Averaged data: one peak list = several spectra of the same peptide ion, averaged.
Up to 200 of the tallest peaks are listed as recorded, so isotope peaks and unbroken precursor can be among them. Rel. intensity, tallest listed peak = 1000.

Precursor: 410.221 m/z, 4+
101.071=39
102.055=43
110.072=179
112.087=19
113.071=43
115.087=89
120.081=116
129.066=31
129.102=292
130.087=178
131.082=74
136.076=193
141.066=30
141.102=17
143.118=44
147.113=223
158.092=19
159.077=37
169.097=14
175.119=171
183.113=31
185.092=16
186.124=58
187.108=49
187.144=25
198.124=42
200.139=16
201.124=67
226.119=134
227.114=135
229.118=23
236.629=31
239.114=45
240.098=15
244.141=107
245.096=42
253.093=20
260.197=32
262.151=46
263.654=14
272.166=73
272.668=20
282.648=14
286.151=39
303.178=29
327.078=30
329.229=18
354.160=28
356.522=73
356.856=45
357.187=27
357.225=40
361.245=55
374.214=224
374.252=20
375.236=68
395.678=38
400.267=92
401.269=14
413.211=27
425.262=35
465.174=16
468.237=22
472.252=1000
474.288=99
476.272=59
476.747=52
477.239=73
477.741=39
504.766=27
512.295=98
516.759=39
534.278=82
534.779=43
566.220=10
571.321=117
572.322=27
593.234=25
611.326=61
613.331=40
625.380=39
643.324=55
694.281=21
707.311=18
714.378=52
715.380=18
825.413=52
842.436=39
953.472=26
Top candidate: SRIDVPQQTHDTLK, probability 0.99
Mods: none
Theoretical neutral mass: 1636.8533 Da
Taxon: Escherichia coli
Order not shown by the fragments: S1-R2, P6-Q7
Peak annotations: 101.071 -> Imm-Q, 110.072 -> Imm-H, 112.087 -> Imm-R-NH3, 129.102 -> y1-H2O, 130.087 -> y1-NH3, 147.113 -> y1, 198.124 -> int. PQ-CO, 201.124 -> int. ID-CO, 226.119 -> int. PQ, 227.114 -> b2-NH3, 229.118 -> int. ID, 236.629 -> b4++, 239.114 -> int. TH, 244.141 -> b2, 253.093 -> int. HD, 260.197 -> y2, 329.229 -> a3, 356.522 -> y9+++, 356.856 -> y9+++ 13C, 357.187 -> y9+++ 13C2, 357.225 -> b3, 361.245 -> y3, 413.211 -> y7-NH3++, 472.252 -> b4, 476.272 -> y4, 476.747 -> y8-H2O++, 477.239 -> y8-NH3++, 477.741 -> y8-NH3++ 13C, 534.278 -> y9++, 534.779 -> y9++ 13C, 571.321 -> b5, 572.322 -> b5 13C, 613.331 -> y5, 707.311 -> int. PQQTHD, 714.378 -> y6, 715.380 -> y6 13C, 825.413 -> y7-NH3, 842.436 -> y7, 953.472 -> y8-NH3

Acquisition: The sample under study is from Escherichia coli. The fragmentation method was HCD.